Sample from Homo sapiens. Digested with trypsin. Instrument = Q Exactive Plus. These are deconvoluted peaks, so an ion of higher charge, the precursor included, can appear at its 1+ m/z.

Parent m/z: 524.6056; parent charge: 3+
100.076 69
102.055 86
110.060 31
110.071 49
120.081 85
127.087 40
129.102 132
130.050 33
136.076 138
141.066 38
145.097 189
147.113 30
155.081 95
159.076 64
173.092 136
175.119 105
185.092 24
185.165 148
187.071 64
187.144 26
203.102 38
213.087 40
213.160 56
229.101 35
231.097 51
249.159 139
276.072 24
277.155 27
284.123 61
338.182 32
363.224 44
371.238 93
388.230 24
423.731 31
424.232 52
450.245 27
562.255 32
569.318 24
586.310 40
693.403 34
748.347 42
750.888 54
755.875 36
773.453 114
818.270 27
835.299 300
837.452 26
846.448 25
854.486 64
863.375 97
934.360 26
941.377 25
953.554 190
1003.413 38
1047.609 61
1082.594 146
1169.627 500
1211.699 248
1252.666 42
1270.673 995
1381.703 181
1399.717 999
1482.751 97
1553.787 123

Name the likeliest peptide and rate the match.
ATETSEVESLRPPR
Assignment confidence: firm, 99%
Other possibilities: none

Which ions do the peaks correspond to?
- 102.055: immonium E
- 145.097: a2
- 155.081: b2-H2O
- 173.092: b2
- 175.119: y1
- 203.102: internal TE-CO
- 213.087: internal TE-H2O
- 231.097: internal TE
- 284.123: b3-H2O
- 363.224: y6^2+
- 424.232: y11^3+
- 750.888: y13^2+
- 837.452: y7-NH3
- 854.486: y7
- 953.554: y8
- 1082.594: y9
- 1169.627: y10
- 1252.666: y11-H2O
- 1270.673: y11
- 1381.703: y12-H2O
- 1399.717: y12
- 1482.751: y13-H2O